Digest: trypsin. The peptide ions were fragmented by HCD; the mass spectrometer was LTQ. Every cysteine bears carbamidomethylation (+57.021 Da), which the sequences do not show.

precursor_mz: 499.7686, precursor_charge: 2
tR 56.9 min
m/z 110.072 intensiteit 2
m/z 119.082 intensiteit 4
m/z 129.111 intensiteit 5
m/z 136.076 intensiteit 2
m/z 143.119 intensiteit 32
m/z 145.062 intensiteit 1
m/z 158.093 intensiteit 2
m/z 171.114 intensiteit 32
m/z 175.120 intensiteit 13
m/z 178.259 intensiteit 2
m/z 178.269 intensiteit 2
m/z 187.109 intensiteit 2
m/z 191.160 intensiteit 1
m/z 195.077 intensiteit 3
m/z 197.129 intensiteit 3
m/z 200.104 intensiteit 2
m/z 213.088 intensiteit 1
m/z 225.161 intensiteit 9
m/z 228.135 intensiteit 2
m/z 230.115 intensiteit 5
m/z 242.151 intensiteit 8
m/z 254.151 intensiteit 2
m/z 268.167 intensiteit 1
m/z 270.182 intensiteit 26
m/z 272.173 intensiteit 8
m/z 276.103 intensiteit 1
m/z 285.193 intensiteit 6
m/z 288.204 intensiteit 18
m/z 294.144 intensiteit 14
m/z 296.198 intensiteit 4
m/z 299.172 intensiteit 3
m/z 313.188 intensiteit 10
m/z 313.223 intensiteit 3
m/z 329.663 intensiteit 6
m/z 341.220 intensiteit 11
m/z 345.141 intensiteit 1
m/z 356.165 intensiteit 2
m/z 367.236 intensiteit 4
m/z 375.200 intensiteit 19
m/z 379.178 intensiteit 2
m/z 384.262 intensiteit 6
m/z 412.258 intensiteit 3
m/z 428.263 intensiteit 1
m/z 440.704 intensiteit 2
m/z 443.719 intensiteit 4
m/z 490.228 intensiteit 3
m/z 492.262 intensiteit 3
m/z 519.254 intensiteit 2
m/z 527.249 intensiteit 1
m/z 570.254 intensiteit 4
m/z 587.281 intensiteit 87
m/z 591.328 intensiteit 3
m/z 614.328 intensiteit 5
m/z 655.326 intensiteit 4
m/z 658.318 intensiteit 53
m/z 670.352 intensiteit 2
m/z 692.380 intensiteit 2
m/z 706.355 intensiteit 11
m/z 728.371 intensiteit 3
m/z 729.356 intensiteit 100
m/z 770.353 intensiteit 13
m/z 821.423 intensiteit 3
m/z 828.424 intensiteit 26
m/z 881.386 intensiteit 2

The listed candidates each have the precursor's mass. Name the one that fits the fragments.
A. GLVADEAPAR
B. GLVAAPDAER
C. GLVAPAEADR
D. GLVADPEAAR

B

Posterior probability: 0.99
Assignments: {"175.120": "y1 +R", "375.200": "y3 +AE", "490.228": "y4 +D", "587.281": "y5 +P", "294.144": "y5++", "658.318": "y6 +A", "329.663": "y6++", "729.356": "y7 +A", "828.424": "y8 +V", "171.114": "b2 +GL", "270.182": "b3 +V", "341.220": "b4 +A", "412.258": "b5 +A", "158.093": "y1-NH3", "570.254": "y5-NH3", "143.119": "a2", "313.223": "a4", "384.262": "a5", "213.088": "int(PD)", "242.151": "int(VAA)"}